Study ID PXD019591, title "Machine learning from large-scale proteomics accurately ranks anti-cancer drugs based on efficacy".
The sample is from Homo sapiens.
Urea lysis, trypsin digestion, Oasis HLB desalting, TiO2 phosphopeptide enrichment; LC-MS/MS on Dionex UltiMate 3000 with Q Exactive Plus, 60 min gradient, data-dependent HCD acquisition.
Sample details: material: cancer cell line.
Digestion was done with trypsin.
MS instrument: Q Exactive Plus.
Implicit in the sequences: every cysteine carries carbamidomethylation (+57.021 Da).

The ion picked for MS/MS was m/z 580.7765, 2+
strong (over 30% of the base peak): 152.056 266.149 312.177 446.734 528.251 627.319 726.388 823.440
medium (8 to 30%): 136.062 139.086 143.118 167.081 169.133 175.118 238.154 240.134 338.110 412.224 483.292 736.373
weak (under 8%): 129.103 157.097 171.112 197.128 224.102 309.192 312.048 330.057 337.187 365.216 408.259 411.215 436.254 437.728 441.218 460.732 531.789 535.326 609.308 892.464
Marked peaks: y5 (627.32); y8-H3PO4^2 (446.73); y7 (823.44); y4 (528.25); y6 (726.39); y2 (312.18); b3-H3PO4 (240.13); y7^2 (412.22); y1 (175.12); a2 (143.12); int(PV-CO) (169.13); b3 (338.11); y8-H3PO4 (892.46); int(PV) (197.13); b6-H3PO4 (535.33); b4-H3PO4 (337.19); b5-H3PO4 (436.25); p-H3PO4^2 (531.79); b2 (171.11); y3 (441.22); y5-H2O (609.31)
What it could be:
1. GIS(ph)PVVSEHR	near certain
Chemical formula: C46H78N15O18P | Intensity explained: 69% | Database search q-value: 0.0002 | Measured neutral mass: 1159.538 Da | Order not shown by the fragments: G1-I2